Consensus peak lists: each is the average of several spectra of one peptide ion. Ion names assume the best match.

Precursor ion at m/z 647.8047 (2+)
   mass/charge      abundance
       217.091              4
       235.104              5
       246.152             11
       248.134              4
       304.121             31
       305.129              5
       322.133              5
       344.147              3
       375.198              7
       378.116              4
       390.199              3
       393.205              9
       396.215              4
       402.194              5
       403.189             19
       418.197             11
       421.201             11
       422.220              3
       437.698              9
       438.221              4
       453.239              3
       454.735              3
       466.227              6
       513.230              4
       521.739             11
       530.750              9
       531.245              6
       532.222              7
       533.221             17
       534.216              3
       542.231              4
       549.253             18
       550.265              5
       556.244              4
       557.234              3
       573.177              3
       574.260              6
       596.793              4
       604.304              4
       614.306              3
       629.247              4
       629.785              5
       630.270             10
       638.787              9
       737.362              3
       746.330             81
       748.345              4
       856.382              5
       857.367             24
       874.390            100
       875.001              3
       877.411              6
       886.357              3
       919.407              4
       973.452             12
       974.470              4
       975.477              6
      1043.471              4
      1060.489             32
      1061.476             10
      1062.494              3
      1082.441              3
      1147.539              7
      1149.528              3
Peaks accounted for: y2 +AR = 246.15 | y4 +GD = 418.20 | y5 +D = 533.22 | y7 +VN = 746.33 | y8 +Q = 874.39 | y8^2 = 437.70 | y9 +V = 973.45 | y10 +S = 1060.49 | y10^2 = 530.75 | y11^2 +S = 574.26 | b2 +FS = 235.10 | b3 +S = 322.13 | b4 +V = 421.20 | b5 +Q = 549.25 | y3-NH3 = 344.15 | y6-H2O = 629.25 | y8-H2O = 856.38 | y8-NH3 = 857.37 | y10-NH3 = 1043.47 | y10-H2O^2 = 521.74 | b2-H2O = 217.09 | b3-H2O = 304.12 | b4-H2O = 403.19 | b5-H2O = 531.25 | b5-NH3 = 532.22 | a4 = 393.21 | p-H2O^2 = 638.79 | SSVQ internal = 402.19 | b3-H2O 13C = 305.13 | y5 13C = 534.22 | b5 13C = 550.27 | y9 13C = 974.47 | y10 13C = 1061.48 | y10 13C2 = 1062.49
Peptide: FSSVQVNDGDAR (confidence 0.99)
Backbone bonds with an ion: 8 of 11 | Residues the ladder does not order: V6-N7, G9-D10, A11-R12

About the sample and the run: The sample derives from Zea mays. MS2 fragmentation method: CID.